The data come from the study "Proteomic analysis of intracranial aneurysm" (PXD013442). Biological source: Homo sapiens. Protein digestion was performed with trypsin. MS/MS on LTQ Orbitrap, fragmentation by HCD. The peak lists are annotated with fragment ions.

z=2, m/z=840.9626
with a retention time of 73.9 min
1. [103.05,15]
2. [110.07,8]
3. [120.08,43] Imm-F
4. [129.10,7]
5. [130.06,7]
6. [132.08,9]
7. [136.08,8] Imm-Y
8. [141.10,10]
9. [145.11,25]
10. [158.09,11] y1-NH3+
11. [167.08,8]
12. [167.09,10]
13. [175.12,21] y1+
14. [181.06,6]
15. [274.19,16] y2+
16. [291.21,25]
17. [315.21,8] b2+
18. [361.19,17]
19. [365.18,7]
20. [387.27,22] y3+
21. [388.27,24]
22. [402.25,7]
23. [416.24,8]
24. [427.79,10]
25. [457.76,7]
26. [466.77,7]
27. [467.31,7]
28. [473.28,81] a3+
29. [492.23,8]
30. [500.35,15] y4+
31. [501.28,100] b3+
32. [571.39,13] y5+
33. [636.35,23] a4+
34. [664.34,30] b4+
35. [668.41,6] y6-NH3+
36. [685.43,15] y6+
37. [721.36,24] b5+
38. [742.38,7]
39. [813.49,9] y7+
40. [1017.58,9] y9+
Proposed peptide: (+144.10)-LGE(+57.02)YGFQNALIVR
Confidence: moderate, 75%